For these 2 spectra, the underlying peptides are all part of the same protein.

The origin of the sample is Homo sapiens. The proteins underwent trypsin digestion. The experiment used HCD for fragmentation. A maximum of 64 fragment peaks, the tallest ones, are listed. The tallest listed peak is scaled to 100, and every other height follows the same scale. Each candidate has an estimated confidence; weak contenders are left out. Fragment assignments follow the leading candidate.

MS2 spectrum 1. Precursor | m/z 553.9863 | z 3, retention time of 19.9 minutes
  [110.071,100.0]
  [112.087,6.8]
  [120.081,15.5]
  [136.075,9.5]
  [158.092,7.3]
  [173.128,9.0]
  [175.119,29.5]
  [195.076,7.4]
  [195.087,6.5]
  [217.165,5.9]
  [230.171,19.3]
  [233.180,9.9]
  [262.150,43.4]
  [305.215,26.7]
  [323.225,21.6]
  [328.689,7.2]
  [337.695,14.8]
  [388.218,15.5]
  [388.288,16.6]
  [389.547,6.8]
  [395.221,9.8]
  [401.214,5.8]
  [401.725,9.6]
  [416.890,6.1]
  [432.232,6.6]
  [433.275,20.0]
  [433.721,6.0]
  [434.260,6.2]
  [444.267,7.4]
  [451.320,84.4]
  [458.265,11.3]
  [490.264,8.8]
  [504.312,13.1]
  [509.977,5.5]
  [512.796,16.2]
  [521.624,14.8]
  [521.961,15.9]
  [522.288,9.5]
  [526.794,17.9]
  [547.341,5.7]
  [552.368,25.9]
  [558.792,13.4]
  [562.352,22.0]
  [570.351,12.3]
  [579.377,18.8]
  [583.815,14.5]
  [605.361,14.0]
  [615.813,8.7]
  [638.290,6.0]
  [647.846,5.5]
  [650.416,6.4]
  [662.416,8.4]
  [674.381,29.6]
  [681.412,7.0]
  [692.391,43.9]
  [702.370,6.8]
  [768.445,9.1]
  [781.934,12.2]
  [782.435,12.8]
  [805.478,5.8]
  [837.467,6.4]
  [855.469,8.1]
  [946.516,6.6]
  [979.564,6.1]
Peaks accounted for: 451.32 y1+, 552.37 y2+, 681.41 y3+, 768.45 y4+, 855.47 y5+, 433.28 b1+, 504.31 b2+, 605.36 b3+, 692.39 b4+, 805.48 b5+, 837.47 y5-H2O+, 674.38 b4-H2O+, 305.22 cleaved tag
Candidate: [+304.2071]-QATSISSETK[+304.2071]
Chance of being right: 99%

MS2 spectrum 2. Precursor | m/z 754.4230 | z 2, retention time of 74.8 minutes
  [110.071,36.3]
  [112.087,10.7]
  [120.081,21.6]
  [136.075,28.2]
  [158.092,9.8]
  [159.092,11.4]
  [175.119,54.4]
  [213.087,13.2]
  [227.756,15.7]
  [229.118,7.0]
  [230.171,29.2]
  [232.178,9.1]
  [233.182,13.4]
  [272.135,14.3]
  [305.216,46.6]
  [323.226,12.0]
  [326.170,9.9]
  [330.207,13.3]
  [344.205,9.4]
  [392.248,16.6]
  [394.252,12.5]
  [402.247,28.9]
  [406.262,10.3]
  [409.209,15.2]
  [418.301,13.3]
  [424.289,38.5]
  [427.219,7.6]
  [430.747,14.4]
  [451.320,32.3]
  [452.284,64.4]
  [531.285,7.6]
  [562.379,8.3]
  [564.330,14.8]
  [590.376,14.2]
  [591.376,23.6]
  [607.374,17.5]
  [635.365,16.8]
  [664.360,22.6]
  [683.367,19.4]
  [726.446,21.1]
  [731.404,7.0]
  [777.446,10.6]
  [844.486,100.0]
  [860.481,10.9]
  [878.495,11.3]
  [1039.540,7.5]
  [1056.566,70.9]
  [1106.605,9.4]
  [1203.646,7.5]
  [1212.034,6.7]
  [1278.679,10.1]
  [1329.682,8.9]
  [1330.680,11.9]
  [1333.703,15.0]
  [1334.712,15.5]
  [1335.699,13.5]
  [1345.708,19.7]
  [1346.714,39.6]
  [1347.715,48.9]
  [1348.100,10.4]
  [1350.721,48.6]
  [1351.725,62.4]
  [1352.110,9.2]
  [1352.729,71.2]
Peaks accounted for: 175.12 y1+, 402.25 y3+, 531.29 y4+, 731.40 y6+, 844.49 y7+, 1056.57 y9+, 452.28 b1+, 664.36 b3+, 777.45 b4+, 878.50 b5+, 1106.61 b7+, 158.09 y1-NH3+, 272.14 y2-NH3+, 1039.54 y9-NH3+, 860.48 b5-H2O+, 424.29 a1+, 326.17 int. PDL, 427.22 int. PDLT, 112.09 imm. R-NH3, 120.08 imm. F, 305.22 cleaved tag
Candidate: [+304.2071]-FPDLTVELNR
Chance of being right: 99%

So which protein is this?
DNA mismatch repair protein Msh6 (MSH6, P52701).

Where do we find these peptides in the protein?
QATSISSETK (325-334), FPDLTVELNR (902-911).

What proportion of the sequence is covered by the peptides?
20/1360 residues (1%).